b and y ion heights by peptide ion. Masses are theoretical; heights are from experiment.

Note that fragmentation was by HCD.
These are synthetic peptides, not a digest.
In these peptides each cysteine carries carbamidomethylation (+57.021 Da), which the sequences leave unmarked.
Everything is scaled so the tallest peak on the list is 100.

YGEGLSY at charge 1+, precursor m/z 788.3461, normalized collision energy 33
182.081  24 y1+
221.092  79 b2+
269.113  98 y2+
350.135  43 b3+
382.197  7 y3+
407.156  100 b4+
439.219  4 y4+
520.240  19 b5+
568.261  2 y5+
607.272  21 b6+
625.283  4 y6+

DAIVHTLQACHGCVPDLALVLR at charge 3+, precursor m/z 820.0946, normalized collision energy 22
175.119  7 y1+
300.155  44 b3+
399.224  17 b4+
448.782  4 y8++
536.283  30 b5+
623.803  15 b11++
637.330  21 b6+
652.314  6 b12++
684.477  11 y6+
732.330  30 b13++
755.387  7 y13++
781.864  87 b14++
790.905  18 y14++
854.935  15 y15++
887.904  17 b16++
896.556  88 y8+
911.477  32 y16++
944.446  5 b17++
962.001  65 y17++
1030.530  100 y18++
1080.064  28 y19++
1109.541  7 b10+
1212.677  18 y11+

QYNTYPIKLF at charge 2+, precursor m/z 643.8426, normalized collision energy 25
166.086  36 y1+
279.170  23 y2+
292.129  18 b2+
406.172  8 b3+
407.265  30 y3+
507.220  7 b4+
561.303  18 b9++
617.402  100 y5+
670.283  12 b5+
780.465  23 y6+
880.420  15 b7+
881.513  12 y7+
995.556  27 y8+
1008.515  8 b8+

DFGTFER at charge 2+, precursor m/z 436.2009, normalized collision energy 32
175.119  16 y1+
263.103  9 b2+
304.162  4 y2+
320.124  2 b3+
451.230  13 y3+
552.278  12 y4+
609.299  100 y5+

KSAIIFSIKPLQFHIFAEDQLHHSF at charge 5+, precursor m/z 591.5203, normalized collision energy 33
166.086  81 y1+
216.134  14 b2+
253.118  57 y2+
264.122  19 y4++
287.171  10 b3+
320.664  10 y5++
384.693  10 y6++
390.177  100 y3+
400.255  48 b4+
494.237  14 y12+++
506.728  5 y8++
513.340  57 b5+
527.236  76 y4+
537.652  33 b14+++
542.246  14 y9++
575.347  14 b15+++
615.781  33 y10++
624.370  14 b16+++
640.320  33 y5+
648.049  10 b17+++
655.992  38 y16+++
660.408  19 b6+
672.323  14 y11++
691.063  10 b18+++
729.405  29 b19+++
737.445  19 b13++
740.852  14 y12++
747.440  19 b7+
765.395  14 y19+++
768.379  10 y6+
805.974  14 b14++
814.418  29 y20+++
852.113  14 y21+++
860.524  19 b8+
862.517  10 b15++
878.416  10 y14++
883.406  14 y7+
934.958  5 y15++
983.484  33 y16++
1012.448  10 y8+
1083.485  19 y9+
1093.604  5 b19++
1230.554  10 y10+